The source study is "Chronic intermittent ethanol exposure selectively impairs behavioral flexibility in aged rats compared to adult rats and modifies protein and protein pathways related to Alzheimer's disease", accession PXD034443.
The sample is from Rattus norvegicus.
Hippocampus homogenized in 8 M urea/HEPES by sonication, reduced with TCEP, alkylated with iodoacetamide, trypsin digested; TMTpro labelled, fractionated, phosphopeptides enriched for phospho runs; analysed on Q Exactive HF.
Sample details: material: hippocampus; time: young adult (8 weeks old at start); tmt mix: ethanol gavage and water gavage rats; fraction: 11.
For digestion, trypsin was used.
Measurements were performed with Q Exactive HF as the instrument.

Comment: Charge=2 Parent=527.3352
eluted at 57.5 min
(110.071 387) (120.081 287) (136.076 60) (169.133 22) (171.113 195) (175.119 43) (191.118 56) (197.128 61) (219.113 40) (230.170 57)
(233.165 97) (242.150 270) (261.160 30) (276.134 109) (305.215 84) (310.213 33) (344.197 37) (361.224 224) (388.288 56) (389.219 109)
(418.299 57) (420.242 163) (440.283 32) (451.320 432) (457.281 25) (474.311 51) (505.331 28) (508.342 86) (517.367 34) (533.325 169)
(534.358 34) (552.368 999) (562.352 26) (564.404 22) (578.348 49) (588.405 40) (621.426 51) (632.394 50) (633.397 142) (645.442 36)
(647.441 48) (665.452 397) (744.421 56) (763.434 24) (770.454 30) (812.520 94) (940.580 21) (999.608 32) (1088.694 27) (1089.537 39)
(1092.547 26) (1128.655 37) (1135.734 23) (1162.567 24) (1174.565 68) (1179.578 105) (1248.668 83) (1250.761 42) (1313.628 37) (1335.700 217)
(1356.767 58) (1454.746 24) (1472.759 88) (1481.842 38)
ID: LGAFITK[+304.2071]
Assignment confidence: 99%
Modified residues: a TMTpro tag on K7; Mass error: +0.4 ppm; Bond coverage: 6 of 6; Source protein: Regulating synaptic membrane exocytosis protein 1 (Rims1, Q9JIR4); Protein positions: 645-651; Organism: Rattus norvegicus; Precursor neutral mass: 1052.656 Da; Order not fixed by the main ion series: none
Assignments: y1 (451.320) | y2 (552.368) | y3 (665.452) | y4 (812.520) | y6 (940.580) | b2 (171.113) | b3 (242.150) | b4 (389.219) | y2-H2O (534.358) | y3-H2O (647.441) | a4 (361.224) | internal-AF-CO (191.118) | internal-AF (219.113) | internal-FI-CO (233.165) | internal-FI (261.160) | internal-GAF (276.134) | immonium F (120.081) | cleaved tag (305.215)